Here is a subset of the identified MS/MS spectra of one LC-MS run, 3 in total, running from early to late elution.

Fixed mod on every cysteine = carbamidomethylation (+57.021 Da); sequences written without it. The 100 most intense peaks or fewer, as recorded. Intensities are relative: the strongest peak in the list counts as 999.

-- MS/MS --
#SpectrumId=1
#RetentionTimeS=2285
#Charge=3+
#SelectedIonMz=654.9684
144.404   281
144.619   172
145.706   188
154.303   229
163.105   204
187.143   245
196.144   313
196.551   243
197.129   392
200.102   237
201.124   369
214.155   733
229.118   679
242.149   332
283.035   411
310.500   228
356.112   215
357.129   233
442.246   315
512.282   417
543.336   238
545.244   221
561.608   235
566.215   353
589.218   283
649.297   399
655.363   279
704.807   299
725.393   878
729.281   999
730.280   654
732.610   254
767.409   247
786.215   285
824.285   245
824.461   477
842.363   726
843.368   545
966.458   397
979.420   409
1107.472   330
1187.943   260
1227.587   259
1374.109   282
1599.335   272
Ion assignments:
214.155	a2
242.149	b2
566.215	y4
649.297	prec-NH3+++
704.807	y12++
729.281	y5
730.280	y5 13C
842.363	y6
843.368	y6 13C
966.458	b10-H2O
979.420	y7
1107.472	y9
Putative peptide: QLAQNTAEGAHIYACCR (strong)
Explained intensity: 38%
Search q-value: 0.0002

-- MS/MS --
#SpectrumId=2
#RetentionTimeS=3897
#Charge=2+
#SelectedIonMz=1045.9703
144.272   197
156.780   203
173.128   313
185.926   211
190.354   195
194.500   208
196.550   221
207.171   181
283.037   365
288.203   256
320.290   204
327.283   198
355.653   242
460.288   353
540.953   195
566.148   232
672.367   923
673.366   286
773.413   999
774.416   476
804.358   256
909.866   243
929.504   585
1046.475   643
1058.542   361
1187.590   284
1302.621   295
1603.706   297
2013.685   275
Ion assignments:
173.128	a2
288.203	y2
460.288	y4
672.367	y6
673.366	y6 13C
773.413	y7
774.416	y7 13C
929.504	y9
1058.542	y10
1187.590	y11
1302.621	y12
1603.706	y15
Putative peptide: SIEGTADDDEEGVTPDTAIR (strong)
Explained intensity: 56%
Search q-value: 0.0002

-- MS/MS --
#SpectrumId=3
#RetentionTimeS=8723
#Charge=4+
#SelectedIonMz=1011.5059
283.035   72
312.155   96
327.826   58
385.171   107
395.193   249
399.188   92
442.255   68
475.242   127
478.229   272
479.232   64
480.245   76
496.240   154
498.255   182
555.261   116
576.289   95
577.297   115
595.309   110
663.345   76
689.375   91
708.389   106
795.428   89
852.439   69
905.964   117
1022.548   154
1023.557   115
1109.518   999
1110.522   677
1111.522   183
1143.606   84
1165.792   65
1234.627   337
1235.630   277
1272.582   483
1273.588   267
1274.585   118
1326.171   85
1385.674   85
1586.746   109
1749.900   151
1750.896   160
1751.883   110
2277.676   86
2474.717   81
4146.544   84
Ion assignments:
312.155	b3-H2O
395.193	int. PPAE
399.188	b4-H2O
475.242	y4
478.229	int. SNLY
479.232	int. SNLY 13C
496.240	int. PPAET
498.255	b5-H2O
555.261	y9++
576.289	y5
595.309	b6-H2O
663.345	int. PLTDHV
689.375	y6
708.389	b7-H2O
852.439	y7
1109.518	y9
1110.522	y9 13C
1111.522	y9 13C2
1272.582	y10
1273.588	y10 13C
1274.585	y10 13C2
1385.674	y11
1586.746	y13
1749.900	b16
1750.896	b16 13C
Putative peptide: LSESVPLTDHVQLGCIPPAETVLSNLYPCYITGWGR (strong)
Explained intensity: 70%
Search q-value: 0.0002

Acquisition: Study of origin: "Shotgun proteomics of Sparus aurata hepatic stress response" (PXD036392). Sample: Sparus aurata. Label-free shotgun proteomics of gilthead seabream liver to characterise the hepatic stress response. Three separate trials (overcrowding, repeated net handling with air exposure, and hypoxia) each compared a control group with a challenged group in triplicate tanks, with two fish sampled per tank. Sample details: material: liver; trial: net handling; time: 45 days. The digest was prepared with trypsin. MS used: Q Exactive.